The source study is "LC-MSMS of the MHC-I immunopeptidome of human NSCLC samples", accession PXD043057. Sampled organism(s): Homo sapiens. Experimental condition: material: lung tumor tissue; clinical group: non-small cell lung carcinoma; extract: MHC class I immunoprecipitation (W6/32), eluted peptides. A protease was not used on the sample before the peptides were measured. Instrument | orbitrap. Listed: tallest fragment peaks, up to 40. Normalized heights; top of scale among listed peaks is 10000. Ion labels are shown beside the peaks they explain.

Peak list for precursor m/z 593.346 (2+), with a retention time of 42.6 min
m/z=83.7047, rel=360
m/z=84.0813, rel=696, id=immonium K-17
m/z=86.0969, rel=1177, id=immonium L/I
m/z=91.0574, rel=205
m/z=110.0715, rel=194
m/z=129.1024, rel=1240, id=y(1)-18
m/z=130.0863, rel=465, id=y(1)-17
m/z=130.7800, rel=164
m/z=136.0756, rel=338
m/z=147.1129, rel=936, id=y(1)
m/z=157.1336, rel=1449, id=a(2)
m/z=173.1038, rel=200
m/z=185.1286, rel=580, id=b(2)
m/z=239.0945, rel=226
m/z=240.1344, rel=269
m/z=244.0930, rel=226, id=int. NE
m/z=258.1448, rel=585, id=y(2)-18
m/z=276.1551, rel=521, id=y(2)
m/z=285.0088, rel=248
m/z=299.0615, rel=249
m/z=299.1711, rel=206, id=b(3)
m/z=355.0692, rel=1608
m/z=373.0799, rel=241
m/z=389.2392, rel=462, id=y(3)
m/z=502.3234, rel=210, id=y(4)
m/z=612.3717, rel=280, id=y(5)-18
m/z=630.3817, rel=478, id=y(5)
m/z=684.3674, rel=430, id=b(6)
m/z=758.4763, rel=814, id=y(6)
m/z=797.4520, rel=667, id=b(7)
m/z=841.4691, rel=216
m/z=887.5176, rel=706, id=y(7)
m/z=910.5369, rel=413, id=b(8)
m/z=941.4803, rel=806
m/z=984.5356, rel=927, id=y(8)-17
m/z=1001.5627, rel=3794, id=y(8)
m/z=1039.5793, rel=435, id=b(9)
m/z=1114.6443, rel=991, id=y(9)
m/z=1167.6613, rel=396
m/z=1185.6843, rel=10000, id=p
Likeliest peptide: ALNEKQILEK 99%
Modifications: none
Calculated mass: 1184.6765 Da
Bond coverage: 9 of 9
Observed mass: 1184.677 Da